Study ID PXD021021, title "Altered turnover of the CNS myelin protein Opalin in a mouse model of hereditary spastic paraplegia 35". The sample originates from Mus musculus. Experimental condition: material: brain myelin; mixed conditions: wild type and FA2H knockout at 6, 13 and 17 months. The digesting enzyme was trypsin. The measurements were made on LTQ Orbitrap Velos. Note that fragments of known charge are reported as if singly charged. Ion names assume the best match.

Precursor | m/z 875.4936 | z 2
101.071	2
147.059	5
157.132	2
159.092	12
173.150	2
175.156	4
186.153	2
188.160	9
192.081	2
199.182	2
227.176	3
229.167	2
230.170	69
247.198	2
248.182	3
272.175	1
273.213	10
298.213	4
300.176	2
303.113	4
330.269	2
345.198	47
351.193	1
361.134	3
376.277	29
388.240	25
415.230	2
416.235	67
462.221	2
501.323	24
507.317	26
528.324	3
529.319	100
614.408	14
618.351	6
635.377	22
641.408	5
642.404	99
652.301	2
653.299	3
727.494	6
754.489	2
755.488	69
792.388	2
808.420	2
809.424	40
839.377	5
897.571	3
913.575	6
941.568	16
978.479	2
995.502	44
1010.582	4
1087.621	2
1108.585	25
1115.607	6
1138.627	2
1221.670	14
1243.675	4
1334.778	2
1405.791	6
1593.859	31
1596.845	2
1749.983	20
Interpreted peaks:
376.28 y1 +K(+229.16)
507.32 y2 +M
635.38 y3 +Q
809.42 y4 +C(+71.04)
995.50 y5 +W
1108.59 y6 +L
1221.67 y7 +L
1405.79 y9 +AL
345.20 b1 +(+229.16)-D
416.24 b2 +A
529.32 b3 +L
642.40 b4 +L
755.49 b5 +L
941.57 b6 +W
1115.61 b7 +C(+71.04)
1243.68 b8 +Q
618.35 y3-NH3
978.48 y5-NH3
388.24 a2
501.32 a3
614.41 a4
727.49 a5
913.58 a6
1087.62 a7
1749.98 p
199.18 internal LL-CO
227.18 internal LL
298.21 internal ALL
303.11 internal C(+71.04)Q
361.13 internal WC(+71.04)
101.07 immonium Q
159.09 immonium W
230.17 cleaved tag
Potential peptides:
1) (+229.16)-DALLLWC(+71.04)QMK(+229.16), 99%
Calculated monoisotopic mass: 1748.9723 Da; Share of listed intensity explained: 87%; Backbone bonds with an ion: 9 of 9; Order taken from the database: none